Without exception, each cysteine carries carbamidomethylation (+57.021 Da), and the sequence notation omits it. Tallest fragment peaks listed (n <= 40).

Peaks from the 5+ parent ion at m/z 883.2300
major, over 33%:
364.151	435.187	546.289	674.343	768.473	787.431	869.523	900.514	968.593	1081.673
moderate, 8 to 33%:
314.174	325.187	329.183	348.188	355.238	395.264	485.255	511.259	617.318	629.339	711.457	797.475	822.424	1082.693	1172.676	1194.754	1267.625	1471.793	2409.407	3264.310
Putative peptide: AYEALYNFSHFNPVQTQIFHTLYHTDCNVLLGAPTGSGK at M+1 - 35%; AYEALYNFSHFN[+0.9840]PVQTQIFHTLYHTDCNVLLGAPTGSGK - 5%; AYEALYN[+0.9840]FSHFNPVQTQIFHTLYHTDCNVLLGAPTGSGK - 5%; AYEALYNFSHFNPVQTQIFHTLYHTDCN[+0.9840]VLLGAPTGSGK - 5%; none of these - 50%
Observed mass: 4411.114 Da (M+1 peak)
Annotation (first sequence): int. PVQ (325.19); int. VQT (329.18); y4 (348.19); b3 (364.15); b4 (435.19); y6 (546.29); y8 (674.34); y9 (787.43); y10 (900.51)

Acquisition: Species of origin: Homo sapiens. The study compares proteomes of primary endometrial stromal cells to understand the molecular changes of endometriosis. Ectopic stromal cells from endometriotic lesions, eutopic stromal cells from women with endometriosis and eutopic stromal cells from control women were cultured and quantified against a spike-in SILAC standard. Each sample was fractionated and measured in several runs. Sample conditions: method: SILAC spike-in standard, Q Exactive LC-MS/MS. The proteins underwent trypsin digestion. Fragmentation mode: HCD.